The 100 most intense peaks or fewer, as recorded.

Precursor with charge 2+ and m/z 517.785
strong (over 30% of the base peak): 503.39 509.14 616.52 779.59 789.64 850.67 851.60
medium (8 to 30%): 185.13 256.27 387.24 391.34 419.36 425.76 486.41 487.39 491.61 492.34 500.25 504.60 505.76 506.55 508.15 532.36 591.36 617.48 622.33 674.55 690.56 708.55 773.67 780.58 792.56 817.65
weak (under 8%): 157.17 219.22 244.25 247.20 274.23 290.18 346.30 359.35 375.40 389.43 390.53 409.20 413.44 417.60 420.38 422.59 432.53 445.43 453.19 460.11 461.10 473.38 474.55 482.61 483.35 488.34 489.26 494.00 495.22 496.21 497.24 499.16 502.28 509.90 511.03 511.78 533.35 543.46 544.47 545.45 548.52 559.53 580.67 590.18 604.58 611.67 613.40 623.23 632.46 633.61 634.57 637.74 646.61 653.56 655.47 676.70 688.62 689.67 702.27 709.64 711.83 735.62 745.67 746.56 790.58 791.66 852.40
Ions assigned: y2 (290.18), y3 (389.43), y4 (503.39), y5 (616.52), y6 (779.59), y7 (850.67), y7 2+ (425.76), b2 (185.13), b3 (256.27), b4 (419.36), b5 (532.36), b6 (646.61), b7 (745.67), y4-NH3 (486.41), parent-H2O 2+ (509.14), b4 isotope (420.38), b5 isotope (533.35), y5 isotope (617.48), b7 isotope (746.56), y6 isotope (780.58), y7 isotope (851.60)
Hits:
- AIAYINVDR (confidence 99%)
Chemical formula: C46H75N13O14
Calculated mass: 1033.5556 Da
Share of listed intensity explained: 44%
Bonds covered: 6 of 8
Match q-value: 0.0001
Neutral mass: 1033.555 Da

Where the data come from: Source organism: Selaginella moellendorffii. Recorded for this sample: run type: fraction series; material: green tissue; extract: native protein extract, size exclusion chromatography; fraction: SEC fraction 20. Proteolytic enzyme: trypsin. The peptides were measured on Orbitrap Fusion Lumos. The fragment scans are low resolution (about ±0.5 m/z).